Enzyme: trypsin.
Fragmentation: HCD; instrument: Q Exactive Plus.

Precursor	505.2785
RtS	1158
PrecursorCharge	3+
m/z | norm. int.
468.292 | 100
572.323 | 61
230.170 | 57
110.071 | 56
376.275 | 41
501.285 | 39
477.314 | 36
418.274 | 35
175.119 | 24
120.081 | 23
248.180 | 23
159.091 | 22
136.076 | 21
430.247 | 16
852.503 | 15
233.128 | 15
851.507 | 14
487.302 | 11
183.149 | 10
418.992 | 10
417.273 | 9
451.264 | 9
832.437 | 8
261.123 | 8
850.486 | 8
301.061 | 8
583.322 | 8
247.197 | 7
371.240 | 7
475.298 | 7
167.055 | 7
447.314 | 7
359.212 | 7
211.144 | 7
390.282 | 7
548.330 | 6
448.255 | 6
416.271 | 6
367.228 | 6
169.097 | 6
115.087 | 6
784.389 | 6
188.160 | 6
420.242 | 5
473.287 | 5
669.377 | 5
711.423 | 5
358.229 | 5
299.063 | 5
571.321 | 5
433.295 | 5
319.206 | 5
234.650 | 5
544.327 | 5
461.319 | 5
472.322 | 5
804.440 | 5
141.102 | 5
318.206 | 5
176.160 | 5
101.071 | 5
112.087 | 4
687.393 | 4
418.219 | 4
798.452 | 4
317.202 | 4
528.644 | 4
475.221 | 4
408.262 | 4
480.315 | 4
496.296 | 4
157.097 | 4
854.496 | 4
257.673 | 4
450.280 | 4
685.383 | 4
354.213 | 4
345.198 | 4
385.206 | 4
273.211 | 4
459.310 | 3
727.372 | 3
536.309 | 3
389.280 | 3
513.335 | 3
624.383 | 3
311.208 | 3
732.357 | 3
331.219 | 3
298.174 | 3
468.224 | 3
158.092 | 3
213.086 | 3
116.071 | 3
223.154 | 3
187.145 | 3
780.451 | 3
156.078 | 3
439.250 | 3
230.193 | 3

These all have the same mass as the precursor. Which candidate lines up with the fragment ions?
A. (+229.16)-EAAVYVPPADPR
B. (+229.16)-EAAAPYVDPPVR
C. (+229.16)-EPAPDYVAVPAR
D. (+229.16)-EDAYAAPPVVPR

(+229.16)-EAAAPYVDPPVR, option B.

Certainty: 0.99
Assigned peaks:
ion	m/z
y4	468.292
b4	572.323
tag ion	230.170
b3	501.285
y1	175.119
Y immonium	136.076
b2	430.247
y4-NH3	451.264
b6	832.437
y5	583.322
y3	371.240
b1	359.212
a3	473.287
b5	669.377
y4 2+	234.650
a4	544.327
a6	804.440
R-NH3 immonium	112.087
PYVD internal	475.221
y4-H2O	450.280
y3-NH3	354.213
a1	331.219
y1-NH3	158.092